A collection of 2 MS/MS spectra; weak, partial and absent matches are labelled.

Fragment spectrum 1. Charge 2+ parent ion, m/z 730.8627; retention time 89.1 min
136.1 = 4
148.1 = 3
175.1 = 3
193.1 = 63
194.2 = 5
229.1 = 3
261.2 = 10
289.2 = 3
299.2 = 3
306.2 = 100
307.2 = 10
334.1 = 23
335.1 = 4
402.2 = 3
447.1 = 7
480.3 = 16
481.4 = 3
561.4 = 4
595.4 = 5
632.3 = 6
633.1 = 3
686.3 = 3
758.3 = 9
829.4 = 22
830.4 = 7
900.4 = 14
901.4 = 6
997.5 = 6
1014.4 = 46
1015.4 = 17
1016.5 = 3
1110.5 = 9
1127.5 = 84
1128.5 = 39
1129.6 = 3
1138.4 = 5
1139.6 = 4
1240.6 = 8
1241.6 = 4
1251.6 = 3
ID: [+57.0215]-YILNAAYDTGFR
Reliability: 0.80
Observed mass: 1459.711 Da
Fragment assignments:
136.1 = 4 [Y immonium]
148.1 = 3 [n/a]
175.1 = 3 [y1]
193.1 = 63 [a1]
194.2 = 5 [n/a]
229.1 = 3 [n/a]
261.2 = 10 [n/a]
289.2 = 3 [n/a]
299.2 = 3 [n/a]
306.2 = 100 [a2]
307.2 = 10 [n/a]
334.1 = 23 [b2]
335.1 = 4 [n/a]
402.2 = 3 [n/a]
447.1 = 7 [b3]
480.3 = 16 [y4]
481.4 = 3 [y4 isotope]
561.4 = 4 [b4]
595.4 = 5 [y5]
632.3 = 6 [b5]
633.1 = 3 [b5 isotope]
686.3 = 3 [b6-NH3]
758.3 = 9 [y6]
829.4 = 22 [y7]
830.4 = 7 [y7 isotope]
900.4 = 14 [y8]
901.4 = 6 [y8 isotope]
997.5 = 6 [y9-NH3]
1014.4 = 46 [y9]
1015.4 = 17 [y9 isotope]
1016.5 = 3 [n/a]
1110.5 = 9 [y10-NH3]
1127.5 = 84 [y10]
1128.5 = 39 [y10 isotope]
1129.6 = 3 [n/a]
1138.4 = 5 [n/a]
1139.6 = 4 [n/a]
1240.6 = 8 [y11]
1241.6 = 4 [y11 isotope]
1251.6 = 3 [n/a]

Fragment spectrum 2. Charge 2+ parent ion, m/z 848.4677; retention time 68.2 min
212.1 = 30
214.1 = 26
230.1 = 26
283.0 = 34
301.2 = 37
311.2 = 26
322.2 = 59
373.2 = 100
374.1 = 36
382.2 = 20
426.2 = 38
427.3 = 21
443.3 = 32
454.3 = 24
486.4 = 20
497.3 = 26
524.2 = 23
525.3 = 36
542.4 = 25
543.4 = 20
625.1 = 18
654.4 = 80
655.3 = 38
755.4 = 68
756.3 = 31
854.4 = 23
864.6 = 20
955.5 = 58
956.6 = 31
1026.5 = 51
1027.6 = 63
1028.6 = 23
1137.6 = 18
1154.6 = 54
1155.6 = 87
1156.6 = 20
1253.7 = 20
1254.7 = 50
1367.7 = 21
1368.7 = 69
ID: AASVNVQATVTPALPEK
Reliability: 0.99
Protein's organism: Danio rerio | Observed mass: 1694.921 Da | Peptide ends: one end was not made by the enzyme
Fragment assignments:
212.1 = 30 [b3-H2O]
214.1 = 26 [n/a]
230.1 = 26 [b3]
283.0 = 34 [n/a]
301.2 = 37 [n/a]
311.2 = 26 [b4-H2O]
322.2 = 59 [n/a]
373.2 = 100 [y3]
374.1 = 36 [y3 isotope]
382.2 = 20 [n/a]
426.2 = 38 [b5-NH3]
427.3 = 21 [n/a]
443.3 = 32 [b5]
454.3 = 24 [n/a]
486.4 = 20 [y4]
497.3 = 26 [n/a]
524.2 = 23 [b6-H2O]
525.3 = 36 [b6-NH3]
542.4 = 25 [b6]
543.4 = 20 [n/a]
625.1 = 18 [n/a]
654.4 = 80 [y6]
655.3 = 38 [y6 isotope]
755.4 = 68 [y7]
756.3 = 31 [y7 isotope]
854.4 = 23 [y8]
864.6 = 20 [n/a]
955.5 = 58 [y9]
956.6 = 31 [y9 isotope]
1026.5 = 51 [y10]
1027.6 = 63 [n/a]
1028.6 = 23 [n/a]
1137.6 = 18 [y11-NH3]
1154.6 = 54 [y11]
1155.6 = 87 [n/a]
1156.6 = 20 [n/a]
1253.7 = 20 [y12]
1254.7 = 50 [n/a]
1367.7 = 21 [y13]
1368.7 = 69 [n/a]

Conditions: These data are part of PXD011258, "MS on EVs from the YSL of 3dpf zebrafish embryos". The sample originates from Danio rerio. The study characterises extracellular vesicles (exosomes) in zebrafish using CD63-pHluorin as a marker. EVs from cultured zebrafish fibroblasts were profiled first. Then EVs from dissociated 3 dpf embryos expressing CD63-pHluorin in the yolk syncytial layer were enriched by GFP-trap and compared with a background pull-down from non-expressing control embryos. Experimental condition: material: extracellular vesicles. Proteolysis was carried out with trypsin. Which instrument and fragmentation? LTQ Orbitrap and HCD. The fragment scans are low resolution (about ±0.5 m/z).